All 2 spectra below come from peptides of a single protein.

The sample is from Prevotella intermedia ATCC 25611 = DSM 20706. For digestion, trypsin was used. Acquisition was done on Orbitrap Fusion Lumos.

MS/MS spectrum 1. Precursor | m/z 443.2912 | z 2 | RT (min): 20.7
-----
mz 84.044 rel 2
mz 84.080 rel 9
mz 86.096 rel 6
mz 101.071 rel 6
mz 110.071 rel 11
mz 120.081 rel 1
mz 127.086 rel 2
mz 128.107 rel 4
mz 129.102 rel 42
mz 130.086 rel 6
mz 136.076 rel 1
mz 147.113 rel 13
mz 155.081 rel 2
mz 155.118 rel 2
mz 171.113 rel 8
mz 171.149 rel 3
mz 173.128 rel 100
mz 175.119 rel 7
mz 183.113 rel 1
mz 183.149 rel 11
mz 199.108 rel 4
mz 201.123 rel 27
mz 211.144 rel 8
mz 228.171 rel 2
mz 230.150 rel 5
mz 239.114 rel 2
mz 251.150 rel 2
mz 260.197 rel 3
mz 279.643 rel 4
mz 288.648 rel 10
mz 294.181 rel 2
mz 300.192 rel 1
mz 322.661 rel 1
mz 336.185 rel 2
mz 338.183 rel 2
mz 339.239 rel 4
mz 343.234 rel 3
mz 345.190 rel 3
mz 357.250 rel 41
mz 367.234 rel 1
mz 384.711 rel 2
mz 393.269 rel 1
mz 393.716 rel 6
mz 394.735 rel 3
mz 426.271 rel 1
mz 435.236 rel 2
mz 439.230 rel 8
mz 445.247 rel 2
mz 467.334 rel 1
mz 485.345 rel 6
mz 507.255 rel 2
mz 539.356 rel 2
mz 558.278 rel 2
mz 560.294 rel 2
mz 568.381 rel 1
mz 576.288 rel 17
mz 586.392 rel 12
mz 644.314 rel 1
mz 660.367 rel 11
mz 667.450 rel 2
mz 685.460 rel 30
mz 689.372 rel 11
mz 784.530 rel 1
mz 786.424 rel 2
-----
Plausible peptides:
1. TVVTKPIK (99%)
Peak assignments: 84.08 = K-NH3 immonium, 86.10 = L/I immonium, 129.10 = y1-H2O, 130.09 = y1-NH3, 147.11 = y1, 173.13 = a2, 183.11 = b2-H2O, 183.15 = internal PI-CO, 201.12 = b2, 211.14 = internal PI, 230.15 = internal TK, 260.20 = y2, 300.19 = b3, 339.24 = y3-H2O, 343.23 = y6++, 357.25 = y3, 426.27 = internal VTKP, 467.33 = y4-H2O, 485.35 = y4, 568.38 = y5-H2O, 586.39 = y5, 667.45 = y6-H2O, 685.46 = y6, 784.53 = y7

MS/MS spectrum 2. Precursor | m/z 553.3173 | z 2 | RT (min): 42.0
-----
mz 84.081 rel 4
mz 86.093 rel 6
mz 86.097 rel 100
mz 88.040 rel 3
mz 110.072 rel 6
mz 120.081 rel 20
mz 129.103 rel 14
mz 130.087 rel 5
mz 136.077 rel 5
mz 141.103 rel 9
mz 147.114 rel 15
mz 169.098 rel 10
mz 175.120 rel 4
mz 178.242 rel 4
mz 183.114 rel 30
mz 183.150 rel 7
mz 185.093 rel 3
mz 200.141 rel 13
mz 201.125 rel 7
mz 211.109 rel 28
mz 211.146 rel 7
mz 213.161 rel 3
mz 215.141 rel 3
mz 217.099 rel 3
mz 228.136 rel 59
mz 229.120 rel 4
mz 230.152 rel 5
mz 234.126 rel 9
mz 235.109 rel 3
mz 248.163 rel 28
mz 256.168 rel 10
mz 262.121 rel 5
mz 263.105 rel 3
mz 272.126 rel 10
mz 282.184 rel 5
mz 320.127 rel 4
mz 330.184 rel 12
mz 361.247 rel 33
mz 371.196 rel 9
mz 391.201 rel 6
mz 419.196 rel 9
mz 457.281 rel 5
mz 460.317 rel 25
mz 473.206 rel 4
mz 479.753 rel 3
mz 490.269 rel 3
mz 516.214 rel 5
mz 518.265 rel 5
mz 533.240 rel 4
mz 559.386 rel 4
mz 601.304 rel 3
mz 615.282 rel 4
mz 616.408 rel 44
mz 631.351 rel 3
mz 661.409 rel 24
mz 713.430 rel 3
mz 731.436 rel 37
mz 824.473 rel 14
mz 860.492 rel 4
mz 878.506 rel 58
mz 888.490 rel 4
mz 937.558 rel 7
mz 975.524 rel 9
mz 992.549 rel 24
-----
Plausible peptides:
1. LNFDGVVLTK (99%)
Peak assignments: 84.08 = K-NH3 immonium, 86.10 = L/I immonium, 88.04 = D immonium, 120.08 = F immonium, 129.10 = y1-H2O, 130.09 = y1-NH3, 147.11 = y1, 200.14 = a2, 211.11 = b2-NH3, 213.16 = internal VL, 215.14 = internal LT, 228.14 = b2, 230.15 = y2-H2O, 234.13 = internal NF-CO, 235.11 = internal FD-CO, 248.16 = y2, 256.17 = internal GVV, 262.12 = internal NF, 263.11 = internal FD, 272.13 = internal DGV, 320.13 = internal FDG, 361.25 = y3, 371.20 = internal DGVV, 419.20 = internal FDGV, 460.32 = y4, 473.21 = b4-NH3, 559.39 = y5, 616.41 = y6, 713.43 = y7-H2O, 731.44 = y7, 860.49 = y8-H2O, 878.51 = y8, 975.52 = y9-NH3, 992.55 = y9

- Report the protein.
  Signal recognition particle protein (ffh, A0A2M8TPJ8).

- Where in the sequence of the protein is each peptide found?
  LNFDGVVLTK (239-248), TVVTKPIK (263-270).

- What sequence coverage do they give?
  In residues: 18 of 450, or 4%.